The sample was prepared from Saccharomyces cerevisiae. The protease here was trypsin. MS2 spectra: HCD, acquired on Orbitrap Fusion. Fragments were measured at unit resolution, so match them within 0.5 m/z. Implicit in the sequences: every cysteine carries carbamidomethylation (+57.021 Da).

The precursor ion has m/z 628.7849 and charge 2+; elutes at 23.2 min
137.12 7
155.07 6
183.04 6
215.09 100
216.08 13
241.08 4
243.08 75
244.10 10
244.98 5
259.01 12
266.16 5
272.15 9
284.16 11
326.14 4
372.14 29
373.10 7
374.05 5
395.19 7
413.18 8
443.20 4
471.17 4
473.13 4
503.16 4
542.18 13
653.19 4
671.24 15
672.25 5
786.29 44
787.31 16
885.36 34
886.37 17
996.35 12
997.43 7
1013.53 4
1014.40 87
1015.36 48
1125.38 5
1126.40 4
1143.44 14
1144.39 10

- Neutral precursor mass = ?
  1255.555 Da, the result of (m/z minus 1.00728) times 2.

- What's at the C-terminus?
  K, that is, lysine.

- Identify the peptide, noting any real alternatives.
  1. LEEVDEEEEK[Label:13C(6)15N(2)] (prob. 99%)

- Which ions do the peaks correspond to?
  y1: 155.07
y2: 284.16
y3: 413.18
y4: 542.18
y5: 671.24
y6: 786.29
y7: 885.36
y8: 1014.40
y9: 1143.44
b2: 243.08
b3: 372.14
b4: 471.17
y1-H2O: 137.12
y2-H2O: 266.16
y3-H2O: 395.19
y5-H2O: 653.19
y8-H2O: 996.35
y9-H2O: 1125.38
a2: 215.09
b3 M+1: 373.10
y5 M+1: 672.25
y6 M+1: 787.31
y7 M+1: 886.37
y8 M+1: 1015.36
y9 M+1: 1144.39

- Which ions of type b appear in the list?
  b2, b3 and b4.

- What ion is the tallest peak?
  m/z 215.09: a2, the first 2 residues (LE), charge 1+, minus CO.

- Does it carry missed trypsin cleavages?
  The peptide contains none.

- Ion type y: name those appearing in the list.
  y1, y2, y3, y4, y5, y6, y7, y8 and y9.